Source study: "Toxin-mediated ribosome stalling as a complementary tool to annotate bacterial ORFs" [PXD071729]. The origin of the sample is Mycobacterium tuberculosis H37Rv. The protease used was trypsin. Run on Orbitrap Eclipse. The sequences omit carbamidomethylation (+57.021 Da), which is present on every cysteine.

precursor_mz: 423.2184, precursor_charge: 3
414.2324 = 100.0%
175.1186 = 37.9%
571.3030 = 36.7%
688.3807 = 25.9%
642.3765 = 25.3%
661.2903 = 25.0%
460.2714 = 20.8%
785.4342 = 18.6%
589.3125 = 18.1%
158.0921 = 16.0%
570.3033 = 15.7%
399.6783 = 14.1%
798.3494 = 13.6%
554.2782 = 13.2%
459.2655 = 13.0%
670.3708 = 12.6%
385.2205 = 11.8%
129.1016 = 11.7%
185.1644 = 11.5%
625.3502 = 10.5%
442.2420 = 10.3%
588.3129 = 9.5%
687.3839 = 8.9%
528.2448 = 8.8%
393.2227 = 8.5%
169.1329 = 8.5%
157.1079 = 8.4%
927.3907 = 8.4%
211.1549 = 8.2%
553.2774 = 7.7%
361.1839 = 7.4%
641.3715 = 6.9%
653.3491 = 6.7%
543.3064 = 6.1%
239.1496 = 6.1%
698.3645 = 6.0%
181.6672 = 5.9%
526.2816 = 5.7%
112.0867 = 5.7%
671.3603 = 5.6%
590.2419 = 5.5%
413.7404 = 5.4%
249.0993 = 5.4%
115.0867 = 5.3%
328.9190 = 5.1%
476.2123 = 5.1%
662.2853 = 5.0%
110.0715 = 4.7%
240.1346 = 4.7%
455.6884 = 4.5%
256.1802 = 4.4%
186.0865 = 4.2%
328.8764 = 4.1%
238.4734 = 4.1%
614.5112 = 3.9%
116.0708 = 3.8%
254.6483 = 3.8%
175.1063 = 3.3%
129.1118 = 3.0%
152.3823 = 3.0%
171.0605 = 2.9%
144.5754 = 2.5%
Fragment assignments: 110.0715 (immonium H), 112.0867 (immonium R-NH3), 157.1079 (y1-H2O), 158.0921 (y1-NH3), 175.1186 (y1), 185.1644 (a2), 361.1839 (y3), 399.6783 (y7^2), 455.6884 (y8-NH3^2), 476.2123 (y4), 528.2448 (y9^2), 661.2903 (y6), 798.3494 (y7), 927.3907 (y8)
Leading candidate: VIKEHANDEGR - 99%
Monoisotopic mass: 1266.6317 Da | Share of listed intensity explained: 25% | Bond coverage: 7 of 10 | Protein's organism: Mycobacterium tuberculosis | Observed mass: 1266.633 Da | Residues whose order the peaks leave open: V1-I2, A6-N7, E9-G10